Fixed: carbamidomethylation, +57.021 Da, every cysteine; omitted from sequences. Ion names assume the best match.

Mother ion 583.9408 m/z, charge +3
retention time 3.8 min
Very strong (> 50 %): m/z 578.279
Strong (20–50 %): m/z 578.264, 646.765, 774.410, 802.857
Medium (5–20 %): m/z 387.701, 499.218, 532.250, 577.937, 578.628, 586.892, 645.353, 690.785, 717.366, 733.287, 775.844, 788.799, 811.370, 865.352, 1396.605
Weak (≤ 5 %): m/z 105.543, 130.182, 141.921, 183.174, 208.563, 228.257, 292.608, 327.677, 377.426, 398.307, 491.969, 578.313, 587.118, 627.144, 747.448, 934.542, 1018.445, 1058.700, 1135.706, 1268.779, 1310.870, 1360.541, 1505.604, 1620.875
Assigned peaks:
y(6)	717.366
y(7) +G	774.410
y(7)++	387.701
y(14)++	775.844
y(15)++ +A	811.370
b(7)	733.287
y(15)-NH3++	802.857
b(5)-H2O	499.218
b(13)-H2O	1360.541
p-H2O+++	577.937
p-NH3+++	578.264
Peptide matches:
* KADSDSEDKGEESKPK: very likely
Modified residues: none | Elemental formula: C70H116N20O32 | Monoisotopic mass: 1748.8065 Da | Precursor mass error: -3.4 ppm | Share of listed intensity explained: 40% | Neutral mass: 1748.801 Da

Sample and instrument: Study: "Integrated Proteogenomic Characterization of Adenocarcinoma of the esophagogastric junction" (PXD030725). The analysed material came from Homo sapiens. The sample: material: esophagogastric junction tissue. Protease: trypsin. Data acquired on autoflex.